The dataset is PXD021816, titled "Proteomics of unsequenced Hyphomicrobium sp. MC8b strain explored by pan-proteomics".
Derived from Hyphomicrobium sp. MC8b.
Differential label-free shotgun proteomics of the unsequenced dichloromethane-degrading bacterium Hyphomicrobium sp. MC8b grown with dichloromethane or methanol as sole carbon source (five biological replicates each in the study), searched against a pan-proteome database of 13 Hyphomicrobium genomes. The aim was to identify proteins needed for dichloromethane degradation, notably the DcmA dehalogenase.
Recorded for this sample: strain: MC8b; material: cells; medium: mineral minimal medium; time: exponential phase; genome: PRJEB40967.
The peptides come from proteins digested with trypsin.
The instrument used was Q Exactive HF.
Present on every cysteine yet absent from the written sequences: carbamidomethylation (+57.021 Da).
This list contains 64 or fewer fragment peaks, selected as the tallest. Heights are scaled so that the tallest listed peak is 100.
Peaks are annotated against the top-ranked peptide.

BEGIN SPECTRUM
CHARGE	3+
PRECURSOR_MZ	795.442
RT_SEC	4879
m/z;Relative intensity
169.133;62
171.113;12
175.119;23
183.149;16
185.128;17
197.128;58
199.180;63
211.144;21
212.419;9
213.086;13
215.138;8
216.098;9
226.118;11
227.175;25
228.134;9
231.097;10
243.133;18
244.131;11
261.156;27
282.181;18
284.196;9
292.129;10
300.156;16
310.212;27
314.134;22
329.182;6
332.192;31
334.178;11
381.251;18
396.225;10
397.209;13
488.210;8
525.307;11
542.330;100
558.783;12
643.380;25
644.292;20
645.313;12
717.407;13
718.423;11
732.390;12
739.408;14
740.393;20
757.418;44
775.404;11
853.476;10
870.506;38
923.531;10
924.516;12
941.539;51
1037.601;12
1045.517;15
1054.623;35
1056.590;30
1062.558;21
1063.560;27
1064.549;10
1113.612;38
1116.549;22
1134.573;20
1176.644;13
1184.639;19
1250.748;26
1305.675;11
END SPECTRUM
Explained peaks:
m/z 261.156: y2
m/z 332.192: y3
m/z 542.330: y5
m/z 643.380: y6
m/z 757.418: y7
m/z 870.506: y8
m/z 941.539: y9
m/z 1054.623: y10
m/z 1250.748: y12
m/z 227.175: b2
m/z 732.390: b7
m/z 1134.573: b11
m/z 244.131: y2-NH3
m/z 525.307: y5-NH3
m/z 739.408: y7-H2O
m/z 740.393: y7-NH3
m/z 853.476: y8-NH3
m/z 923.531: y9-H2O
m/z 924.516: y9-NH3
m/z 1037.601: y10-NH3
m/z 1045.517: b10-H2O
m/z 1116.549: b11-H2O
m/z 199.180: a2
m/z 169.133: internal PV-CO
m/z 183.149: internal PL-CO
m/z 185.128: internal LA
m/z 197.128: internal PV
m/z 211.144: internal PL
m/z 213.086: internal TE-H2O
m/z 215.138: internal LE-CO
m/z 216.098: internal NT
m/z 228.134: internal IN
m/z 231.097: internal TE
m/z 243.133: internal LE
m/z 282.181: internal PLA
m/z 284.196: internal VLA
m/z 300.156: internal LEG
m/z 310.212: internal PVL
m/z 329.182: internal INT
m/z 381.251: internal APVL
m/z 396.225: internal PLAN
Assignment: ILEGYGVTETAPVLAINTPLANK (prob. 99%)
Modified residues: none
Calculated monoisotopic mass: 2383.2999 Da
Intensity explained: 73%
Bonds covered: 11 of 22
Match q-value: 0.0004